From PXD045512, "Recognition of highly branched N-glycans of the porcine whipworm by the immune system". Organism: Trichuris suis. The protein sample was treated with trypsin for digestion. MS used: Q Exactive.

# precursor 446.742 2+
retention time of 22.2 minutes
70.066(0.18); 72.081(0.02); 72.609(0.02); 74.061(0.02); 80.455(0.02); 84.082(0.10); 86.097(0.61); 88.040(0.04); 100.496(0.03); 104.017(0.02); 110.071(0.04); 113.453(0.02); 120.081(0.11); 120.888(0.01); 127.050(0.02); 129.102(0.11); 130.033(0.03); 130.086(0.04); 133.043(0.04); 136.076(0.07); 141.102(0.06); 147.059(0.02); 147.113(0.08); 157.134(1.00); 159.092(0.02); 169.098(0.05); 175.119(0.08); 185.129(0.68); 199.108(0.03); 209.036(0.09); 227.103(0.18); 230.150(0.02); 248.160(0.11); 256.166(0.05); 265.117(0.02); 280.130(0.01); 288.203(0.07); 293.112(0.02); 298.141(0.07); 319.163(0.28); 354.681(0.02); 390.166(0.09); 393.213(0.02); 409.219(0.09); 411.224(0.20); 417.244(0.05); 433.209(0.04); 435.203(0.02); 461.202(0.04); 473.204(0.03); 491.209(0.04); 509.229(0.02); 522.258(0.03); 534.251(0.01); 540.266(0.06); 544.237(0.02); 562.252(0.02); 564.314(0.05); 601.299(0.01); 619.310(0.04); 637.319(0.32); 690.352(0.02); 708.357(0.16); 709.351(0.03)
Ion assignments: 70.07 is P immonium, 74.06 is T immonium, 84.08 is K-NH3 immonium, 86.10 is L/I immonium, 129.10 is y1-H2O, 130.09 is y1-NH3, 136.08 is Y immonium, 141.10 is internal AP-CO, 147.11 is y1, 157.13 is a2, 169.10 is internal AP, 185.13 is b2, 199.11 is internal PE-CO, 227.10 is internal PE, 230.15 is y2-H2O, 248.16 is y2, 256.17 is b3, 265.12 is internal YT, 280.13 is internal APE-H2O, 293.11 is internal EY, 298.14 is internal APE, 319.16 is y5++, 354.68 is y6++, 390.17 is internal PEY, 393.21 is y3-H2O, 411.22 is y3, 461.20 is internal APEY, 522.26 is y4-H2O, 540.27 is y4, 619.31 is y5-H2O, 637.32 is y5, 690.35 is y6-H2O, 708.36 is y6
Peptide candidates:
  ALAPEYTK (0.99)
Modifications: none; Chemical formula: C41H65N9O13; Matched intensity: 81%; Cleavages seen: 6 of 7; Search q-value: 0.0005; Protein: Protein disulfide-isomerase (M513_06612, A0A085N2H7); Residues: 58-65; Organism: Trichuris suis; Order not fixed by the main ion series: A1-L2